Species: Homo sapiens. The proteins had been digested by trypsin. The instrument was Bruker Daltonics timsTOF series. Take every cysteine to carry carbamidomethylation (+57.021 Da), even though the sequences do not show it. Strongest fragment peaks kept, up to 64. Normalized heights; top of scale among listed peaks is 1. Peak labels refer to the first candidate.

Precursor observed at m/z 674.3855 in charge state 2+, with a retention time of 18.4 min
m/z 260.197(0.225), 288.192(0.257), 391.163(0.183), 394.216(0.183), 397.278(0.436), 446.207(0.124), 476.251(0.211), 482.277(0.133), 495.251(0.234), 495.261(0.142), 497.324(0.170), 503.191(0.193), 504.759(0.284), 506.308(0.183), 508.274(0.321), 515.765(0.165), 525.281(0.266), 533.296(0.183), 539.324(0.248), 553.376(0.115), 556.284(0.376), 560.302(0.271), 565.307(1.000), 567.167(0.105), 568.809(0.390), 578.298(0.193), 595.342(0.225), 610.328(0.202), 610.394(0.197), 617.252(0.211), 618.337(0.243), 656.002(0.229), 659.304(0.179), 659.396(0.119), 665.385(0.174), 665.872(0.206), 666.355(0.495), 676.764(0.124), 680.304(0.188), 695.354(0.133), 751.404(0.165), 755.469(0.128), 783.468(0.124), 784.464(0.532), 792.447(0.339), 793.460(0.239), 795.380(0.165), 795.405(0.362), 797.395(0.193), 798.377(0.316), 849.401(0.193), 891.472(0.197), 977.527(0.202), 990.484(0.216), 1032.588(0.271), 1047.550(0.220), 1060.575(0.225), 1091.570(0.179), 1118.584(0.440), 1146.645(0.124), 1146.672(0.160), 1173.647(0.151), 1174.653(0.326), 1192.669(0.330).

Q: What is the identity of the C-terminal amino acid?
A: The residue is arginine (R).

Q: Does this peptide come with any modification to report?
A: No, nothing to report.

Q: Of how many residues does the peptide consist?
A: 11 residues long.

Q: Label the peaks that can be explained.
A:
  565.307 y4
  795.405 y6 +TE
  476.251 y7++ +R
  397.278 b4
  553.376 b5 +R
  783.468 b7 +TE
  1060.575 b9 +YN
  1173.647 b10 +L
  1047.550 y8-NH3
  1118.584 y9-NH3
  755.469 a7
  665.385 p-H2O++
  665.872 p-NH3++

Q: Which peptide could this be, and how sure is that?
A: LVAIRTEYNLR
Confidence: 0.98